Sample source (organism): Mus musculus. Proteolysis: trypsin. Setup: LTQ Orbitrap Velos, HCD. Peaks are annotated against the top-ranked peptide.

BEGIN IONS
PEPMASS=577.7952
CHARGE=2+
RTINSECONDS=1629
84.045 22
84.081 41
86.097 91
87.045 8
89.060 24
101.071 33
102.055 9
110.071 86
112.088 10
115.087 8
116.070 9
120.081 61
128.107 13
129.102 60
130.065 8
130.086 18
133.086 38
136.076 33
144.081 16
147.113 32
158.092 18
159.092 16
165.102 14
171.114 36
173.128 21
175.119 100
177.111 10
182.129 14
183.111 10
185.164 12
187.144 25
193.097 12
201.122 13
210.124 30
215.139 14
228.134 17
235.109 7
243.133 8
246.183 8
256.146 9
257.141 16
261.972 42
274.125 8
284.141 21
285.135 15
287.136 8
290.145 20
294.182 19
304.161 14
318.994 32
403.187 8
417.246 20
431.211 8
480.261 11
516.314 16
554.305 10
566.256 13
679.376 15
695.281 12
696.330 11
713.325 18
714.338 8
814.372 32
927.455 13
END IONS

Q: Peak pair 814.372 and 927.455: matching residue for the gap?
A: The spacing of 113.083 matches leucine or isoleucine (L/I), whose residue mass is 113.084.

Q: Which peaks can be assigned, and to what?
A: y1 175.119; y2 290.145; y4 566.256; y5 713.325; y6 814.372; y7 927.455; b2 228.134; y1-NH3 158.092; b2-H2O 210.124; imm(E-H2O) 84.045; imm(K-NH3) 84.081; imm(L/I) 86.097; imm(E) 102.055; imm(R-NH3) 112.088; imm(F) 120.081

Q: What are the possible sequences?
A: (ac)-GKITFFEDR (confidence 98%)

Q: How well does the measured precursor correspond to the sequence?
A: m/z (calc) = 577.7957; error = -0.8 ppm.

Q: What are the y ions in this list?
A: y1, y2, y4, y5, y6 and y7.

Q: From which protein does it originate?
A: Gamma-crystallin B (Crygb, P04344), residues 2 to 10 (other genes whose proteins hold it: 1).

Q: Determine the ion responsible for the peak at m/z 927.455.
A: The peak at m/z 927.455 is the ion y7, which here means the last 7 residues (ITFFEDR), charge 1+.